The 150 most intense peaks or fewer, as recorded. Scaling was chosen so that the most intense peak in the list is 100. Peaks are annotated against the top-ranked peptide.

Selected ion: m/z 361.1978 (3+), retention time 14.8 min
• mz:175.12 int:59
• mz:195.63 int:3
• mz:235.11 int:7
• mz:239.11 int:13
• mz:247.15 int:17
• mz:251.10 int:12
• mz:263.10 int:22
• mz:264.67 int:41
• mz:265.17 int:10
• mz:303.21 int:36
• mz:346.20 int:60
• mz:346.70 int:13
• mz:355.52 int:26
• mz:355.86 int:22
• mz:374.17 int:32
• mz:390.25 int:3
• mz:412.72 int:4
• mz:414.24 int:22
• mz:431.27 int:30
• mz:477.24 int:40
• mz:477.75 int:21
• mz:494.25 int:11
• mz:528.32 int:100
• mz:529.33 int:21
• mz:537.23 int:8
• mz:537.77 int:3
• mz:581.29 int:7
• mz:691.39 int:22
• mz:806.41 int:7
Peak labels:
m/z 528.32: y4+
m/z 346.20: y5++
m/z 175.12: y1+
m/z 264.67: y4++
m/z 477.24: y7++
m/z 303.21: y2+
m/z 374.17: b3-NH3+
m/z 431.27: y3+
m/z 355.52: p-NH3+++
m/z 263.10: int FD
m/z 355.86: p-NH3+++ M+1
m/z 691.39: y5+
m/z 414.24: y3-NH3+
m/z 529.33: y4+ M+1
m/z 477.75: y7++ M+1
m/z 346.70: y5++ M+1
m/z 265.17: y4++ M+1
m/z 537.23: b4-NH3+
m/z 235.11: int FD-CO
m/z 806.41: y6+
Candidate sequences: {"KFDYPQKR": "very high, 99%"}
Modifications: none; Elemental formula: C50H76N14O13; Calculated mass: 1080.5716 Da; Precursor error: -0.1 ppm; Backbone bonds with an ion: 7 of 7; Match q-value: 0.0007

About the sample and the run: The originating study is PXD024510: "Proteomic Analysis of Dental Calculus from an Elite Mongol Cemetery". Sample details: organism: Homo sapiens; material: dental calculus (archaeological); extract: SP3 protein extraction, trypsin digest. Proteins were subjected to digestion with trypsin. Measured on Q Exactive.